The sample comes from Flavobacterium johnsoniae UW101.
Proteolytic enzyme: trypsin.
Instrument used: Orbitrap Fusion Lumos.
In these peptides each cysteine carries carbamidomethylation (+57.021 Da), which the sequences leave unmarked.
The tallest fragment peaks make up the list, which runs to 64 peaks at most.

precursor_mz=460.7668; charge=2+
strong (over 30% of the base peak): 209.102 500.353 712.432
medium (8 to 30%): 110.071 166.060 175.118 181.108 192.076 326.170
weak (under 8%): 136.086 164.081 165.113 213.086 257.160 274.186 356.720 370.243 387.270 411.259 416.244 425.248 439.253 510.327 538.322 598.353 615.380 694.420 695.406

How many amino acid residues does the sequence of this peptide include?
8 residues long.

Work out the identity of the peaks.
immonium H (110.071), y1 (175.118), a2 (181.108), b2 (209.102), int PD (213.086), y2-17 (257.160), y2 (274.186), int PDL (326.170), y6^2+ (356.720), y3-17 (370.243), y3 (387.270), y7-18^2+ (416.244), y7^2+ (425.248), int PDLL (439.253), y4 (500.353), int PDLLV (538.322), y5-17 (598.353), y5 (615.380), y6-18 (694.420), y6-17 (695.406), y6 (712.432)

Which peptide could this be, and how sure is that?
AHPDLLVR (prob. 99%)

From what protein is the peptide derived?
Cytochrome c oxidase, subunit III (Fjoh_1660, A5FJD2), residues 210 to 217.

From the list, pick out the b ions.
b2.

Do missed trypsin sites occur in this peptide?
Missed sites: 0.

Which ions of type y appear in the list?
y1, y2, y3, y4, y5, y6 and y7.